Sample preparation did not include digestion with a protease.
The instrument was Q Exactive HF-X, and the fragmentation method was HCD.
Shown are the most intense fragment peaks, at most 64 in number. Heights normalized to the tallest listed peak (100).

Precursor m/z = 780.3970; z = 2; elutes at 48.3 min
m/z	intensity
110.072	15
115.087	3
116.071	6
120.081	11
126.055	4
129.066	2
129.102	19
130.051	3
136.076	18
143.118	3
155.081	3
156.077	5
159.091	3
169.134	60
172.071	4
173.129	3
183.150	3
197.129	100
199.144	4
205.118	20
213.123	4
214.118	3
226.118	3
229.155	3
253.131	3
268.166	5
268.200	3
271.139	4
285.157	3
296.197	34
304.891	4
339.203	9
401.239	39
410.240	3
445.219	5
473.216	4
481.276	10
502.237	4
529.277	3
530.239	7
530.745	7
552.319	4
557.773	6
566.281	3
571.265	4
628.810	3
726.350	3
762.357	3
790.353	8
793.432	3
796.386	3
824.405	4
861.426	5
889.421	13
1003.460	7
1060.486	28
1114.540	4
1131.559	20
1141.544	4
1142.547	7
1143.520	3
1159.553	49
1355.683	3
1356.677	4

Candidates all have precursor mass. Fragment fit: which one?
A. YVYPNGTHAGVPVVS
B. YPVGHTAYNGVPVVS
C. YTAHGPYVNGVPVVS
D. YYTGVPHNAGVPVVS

C; YTAHGPYVNGVPVVS.

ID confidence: 0.99
Identified fragments: 1159.55 b(11) | 401.24 y(4) | 296.20 internal-VPV | 1060.49 b(10) | 1131.56 a(11) | 205.12 y(2) | 136.08 Y immonium | 110.07 H immonium | 889.42 b(8) | 790.35 b(7) | 530.75 b(10)++ | 1003.46 b(9) | 530.24 b(5) | 1142.55 b(11)-NH3 | 861.43 a(8) | 445.22 b(8)++ | 1141.54 b(11)-H2O | 473.22 b(4) | 571.27 b(11)-H2O++ | 502.24 b(9)++ | 271.14 internal-VNG | 1356.68 b(13) 13C | 762.36 a(7) | 1355.68 b(13) | 628.81 b(12)++